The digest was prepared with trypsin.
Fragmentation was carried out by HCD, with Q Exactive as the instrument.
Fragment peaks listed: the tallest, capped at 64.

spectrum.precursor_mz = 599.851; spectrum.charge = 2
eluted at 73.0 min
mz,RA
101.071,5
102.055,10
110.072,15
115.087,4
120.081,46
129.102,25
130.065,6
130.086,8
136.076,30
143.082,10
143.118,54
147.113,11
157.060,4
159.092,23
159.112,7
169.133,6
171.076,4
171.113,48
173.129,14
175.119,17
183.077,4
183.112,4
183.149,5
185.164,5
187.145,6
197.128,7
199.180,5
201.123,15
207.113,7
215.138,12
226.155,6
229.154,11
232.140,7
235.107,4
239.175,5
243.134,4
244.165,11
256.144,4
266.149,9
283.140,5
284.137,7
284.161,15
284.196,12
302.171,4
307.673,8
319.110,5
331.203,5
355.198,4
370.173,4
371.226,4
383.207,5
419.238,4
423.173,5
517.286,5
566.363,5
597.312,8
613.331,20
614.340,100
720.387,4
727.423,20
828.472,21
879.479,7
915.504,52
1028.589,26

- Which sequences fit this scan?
  - AVLSTLPWVGR (confidence 99%)

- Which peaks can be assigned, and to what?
  614.340	y5
143.118	a2
915.504	y8
171.113	b2
1028.589	y9
159.092	W immonium
828.472	y7
727.423	y6
175.119	y1
284.161	internal-LST-H2O
201.123	internal-LS
173.129	internal-LS-CO
284.196	b3
215.138	internal-TL
307.673	y5++
597.312	y5-NH3
232.140	y2
284.137	internal-PW
197.128	internal-TL-H2O
187.145	internal-TL-CO
383.207	internal-PWV
517.286	y4
256.144	internal-PW-CO
183.112	internal-LS-H2O
371.226	b4
302.171	internal-LST

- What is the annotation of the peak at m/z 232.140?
  mz=232.140; ion=y2; description=the last 2 residues (GR), charge 1+

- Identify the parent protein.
  Nuclear cap-binding protein subunit 1 (Cbp80, Q7K4N3), residues 175 to 185.

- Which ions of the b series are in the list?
  b2, b3 and b4.